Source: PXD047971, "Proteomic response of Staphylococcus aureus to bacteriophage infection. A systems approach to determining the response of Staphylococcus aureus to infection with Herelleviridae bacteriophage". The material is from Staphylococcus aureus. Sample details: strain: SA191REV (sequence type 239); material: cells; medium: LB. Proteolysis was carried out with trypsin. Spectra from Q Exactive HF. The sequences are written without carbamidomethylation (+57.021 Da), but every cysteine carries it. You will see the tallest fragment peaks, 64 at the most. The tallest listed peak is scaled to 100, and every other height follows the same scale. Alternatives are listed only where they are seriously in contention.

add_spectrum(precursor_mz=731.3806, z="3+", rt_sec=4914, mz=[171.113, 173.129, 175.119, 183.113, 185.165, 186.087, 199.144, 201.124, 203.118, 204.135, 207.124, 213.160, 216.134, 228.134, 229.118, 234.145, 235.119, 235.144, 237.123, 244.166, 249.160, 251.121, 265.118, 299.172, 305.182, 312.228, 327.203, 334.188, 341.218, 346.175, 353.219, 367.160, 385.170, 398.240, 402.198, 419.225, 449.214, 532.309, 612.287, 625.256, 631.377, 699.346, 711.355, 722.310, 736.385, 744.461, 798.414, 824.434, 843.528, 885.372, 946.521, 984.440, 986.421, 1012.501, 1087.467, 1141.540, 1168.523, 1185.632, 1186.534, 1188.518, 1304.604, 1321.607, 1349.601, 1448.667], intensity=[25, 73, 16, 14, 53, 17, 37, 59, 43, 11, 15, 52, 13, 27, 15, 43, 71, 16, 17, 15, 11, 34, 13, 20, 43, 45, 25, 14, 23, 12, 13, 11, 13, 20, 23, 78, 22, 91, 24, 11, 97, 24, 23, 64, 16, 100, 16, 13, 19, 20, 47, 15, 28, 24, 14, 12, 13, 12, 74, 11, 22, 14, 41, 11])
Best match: VTYTPHVDTGDYVIVINASK
Posterior probability: 99%
Not ruled out: nothing close
Calculated mass: 2191.1161 Da
Cleavages seen: 11 of 19
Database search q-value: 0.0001
Protein match: Large ribosomal subunit protein uL13 (rplM, Q99S51)
Organism: Staphylococcus aureus
Order not fixed by the main ion series: V1-T2, Y3-H6, D8-D11, S19-K20
Peaks accounted for:
mz,ion
744.46,y7
631.38,y6
532.31,y5
419.23,y4
1186.53,b11
173.13,a2
235.12,internal PH
201.12,b2
185.17,internal VI-28
213.16,internal VI
312.23,internal VIV
234.15,y2
305.18,y3
1349.60,b12
228.13,internal IN
327.20,internal VIN
699.35,b6
402.20,y4-17
449.21,internal PHVD
299.17,internal INA
398.24,internal VINA
843.53,y8
186.09,internal NA
237.12,internal TY-28
798.41,b7
207.12,internal PH-28
334.19,internal PHV
1321.61,a12
183.11,b2-18
1168.52,b11-18
216.13,y2-18
265.12,internal TY
346.18,b3-18
1448.67,b13